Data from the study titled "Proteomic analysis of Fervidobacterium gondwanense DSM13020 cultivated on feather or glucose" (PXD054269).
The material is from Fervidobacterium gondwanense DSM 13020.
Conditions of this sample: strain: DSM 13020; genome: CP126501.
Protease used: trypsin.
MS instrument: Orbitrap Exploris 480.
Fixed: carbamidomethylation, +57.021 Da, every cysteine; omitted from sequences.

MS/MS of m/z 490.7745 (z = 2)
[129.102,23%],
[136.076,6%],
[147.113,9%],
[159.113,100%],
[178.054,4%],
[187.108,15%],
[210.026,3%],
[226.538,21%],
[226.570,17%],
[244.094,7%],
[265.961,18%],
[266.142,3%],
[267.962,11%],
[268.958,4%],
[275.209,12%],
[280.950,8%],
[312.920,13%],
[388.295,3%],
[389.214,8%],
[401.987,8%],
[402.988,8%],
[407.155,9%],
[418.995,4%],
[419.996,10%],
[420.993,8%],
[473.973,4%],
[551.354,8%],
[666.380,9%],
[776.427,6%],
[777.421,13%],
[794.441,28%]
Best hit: SVQDYLKK
Posterior probability: 99%
Alternative assignments: none close
PTMs: none; Molecular formula: C44H73N11O14; Monoisotopic mass: 979.5338 Da; Error: +0.6 ppm; Bond coverage: 6 of 7; Protein: Peptide/nickel transport system substrate-binding protein (SAMN02745226_00706, A0A1M7SBG3); Position in protein: 423-430; Observed mass: 979.534 Da; Order not shown by the fragments: S1-V2
Fragment annotation: 159.11 a2; 794.44 y6; 129.10 y1-18; 187.11 b2; 777.42 y6-17; 275.21 y2; 147.11 y1; 407.16 int QDY; 666.38 y5; 389.21 y6-17^2+; 551.35 y4; 244.09 int QD; 136.08 imm Y; 776.43 y6-18; 388.30 y3